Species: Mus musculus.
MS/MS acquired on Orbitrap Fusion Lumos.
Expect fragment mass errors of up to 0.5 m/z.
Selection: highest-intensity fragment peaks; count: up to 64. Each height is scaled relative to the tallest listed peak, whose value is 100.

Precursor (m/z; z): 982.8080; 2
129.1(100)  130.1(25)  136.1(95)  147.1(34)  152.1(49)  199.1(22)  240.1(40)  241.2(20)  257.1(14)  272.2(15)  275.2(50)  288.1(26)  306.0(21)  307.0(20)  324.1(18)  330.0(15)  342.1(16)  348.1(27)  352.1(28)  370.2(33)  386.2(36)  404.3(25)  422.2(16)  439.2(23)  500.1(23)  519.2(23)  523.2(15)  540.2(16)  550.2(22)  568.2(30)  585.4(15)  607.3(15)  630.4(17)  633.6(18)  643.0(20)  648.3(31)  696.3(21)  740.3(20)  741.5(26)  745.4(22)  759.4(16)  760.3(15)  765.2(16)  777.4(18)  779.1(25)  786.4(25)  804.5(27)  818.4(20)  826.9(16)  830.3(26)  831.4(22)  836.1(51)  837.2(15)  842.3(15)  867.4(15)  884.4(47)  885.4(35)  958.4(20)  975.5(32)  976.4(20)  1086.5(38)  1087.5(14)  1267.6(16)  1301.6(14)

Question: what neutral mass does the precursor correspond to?
M = (m/z − 1.00728) × 2 = 1963.601 Da.

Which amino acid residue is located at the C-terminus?
Lysine (K).

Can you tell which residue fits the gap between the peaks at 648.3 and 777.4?
A gap of 129.1 fits glutamate (E), residue mass 129.0.

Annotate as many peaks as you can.
y1+ +K at 147.1; y2+ +K at 275.2; y3+ +E at 404.3; y4+ +D at 519.2; y5+ +E at 648.3; y6+ +E at 777.4; y1-H2O+ at 129.1; y2-H2O+ at 257.1; y6-H2O+ at 759.4; y8-H3PO4+ at 975.5; b5-H3PO4+ at 370.2; y8-H3PO4+ M+1 at 976.4

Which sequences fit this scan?
GGGS[Phospho]ES[Phospho]EQS[Phospho]EEEDEKK - 0.99

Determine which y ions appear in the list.
y1, y2, y3, y4, y5 and y6.

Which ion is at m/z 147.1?
Peak m/z 147.1 -> y1+: the last residue (K), charge 1+.

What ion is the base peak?
Peak m/z 129.1 -> y1-H2O+: the last residue (K), charge 1+ after loss of water.